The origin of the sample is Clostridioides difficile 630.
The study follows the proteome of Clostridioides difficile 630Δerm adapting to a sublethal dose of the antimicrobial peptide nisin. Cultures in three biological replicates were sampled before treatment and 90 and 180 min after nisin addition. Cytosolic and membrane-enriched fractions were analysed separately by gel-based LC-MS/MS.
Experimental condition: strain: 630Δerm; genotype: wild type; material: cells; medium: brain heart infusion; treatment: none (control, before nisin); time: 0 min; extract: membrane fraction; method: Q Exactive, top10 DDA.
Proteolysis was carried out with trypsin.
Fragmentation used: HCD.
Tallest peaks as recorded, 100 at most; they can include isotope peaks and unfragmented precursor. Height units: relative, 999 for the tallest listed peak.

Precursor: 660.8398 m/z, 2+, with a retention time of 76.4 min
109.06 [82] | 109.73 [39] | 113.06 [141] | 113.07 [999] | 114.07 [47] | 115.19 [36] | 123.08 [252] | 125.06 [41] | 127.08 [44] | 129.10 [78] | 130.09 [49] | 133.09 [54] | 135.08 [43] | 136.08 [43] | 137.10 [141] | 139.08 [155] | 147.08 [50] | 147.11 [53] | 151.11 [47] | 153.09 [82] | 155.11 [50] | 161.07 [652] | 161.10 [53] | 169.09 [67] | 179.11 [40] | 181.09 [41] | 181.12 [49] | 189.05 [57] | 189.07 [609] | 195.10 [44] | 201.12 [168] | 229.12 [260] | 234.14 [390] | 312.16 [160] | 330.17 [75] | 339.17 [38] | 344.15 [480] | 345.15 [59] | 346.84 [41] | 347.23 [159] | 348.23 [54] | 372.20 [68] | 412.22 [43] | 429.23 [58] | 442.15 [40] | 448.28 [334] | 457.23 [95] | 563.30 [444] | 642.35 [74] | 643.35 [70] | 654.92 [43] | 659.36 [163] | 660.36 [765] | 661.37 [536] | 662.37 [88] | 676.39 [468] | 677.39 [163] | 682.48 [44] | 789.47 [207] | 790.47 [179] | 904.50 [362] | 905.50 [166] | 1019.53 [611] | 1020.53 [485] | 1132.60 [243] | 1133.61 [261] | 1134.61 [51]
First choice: GMLDDLIDTLSK
Match confidence: firm
Other possibilities: none found
Modified residues: none
Precursor mass error: +0.6 ppm
Explained intensity: 61%
Cleavages seen: 10 of 11
Protein match: Membrane protein (CD630_14710, Q18BZ0)
Position in protein: 486-497
Species: Clostridioides difficile
Order not fixed by the main ion series: G1-M2
Fragment ions:
mz,ion
129.10,y1-H2O
130.09,y1-NH3
147.11,y1
161.07,a2
189.07,b2
201.12,LS internal
229.12,LD internal
234.14,y2
312.16,IDT-H2O internal
330.17,IDT internal
344.15,LDD internal
345.15,LDD internal M+1
347.23,y3
348.23,y3 M+1
448.28,y4
457.23,LDDL internal
563.30,y5
676.39,y6
677.39,y6 M+1
789.47,y7
790.47,y7 M+1
904.50,y8
905.50,y8 M+1
1019.53,y9
1020.53,y9 M+1
1132.60,y10
1133.61,y10 M+1
1134.61,y10 M+2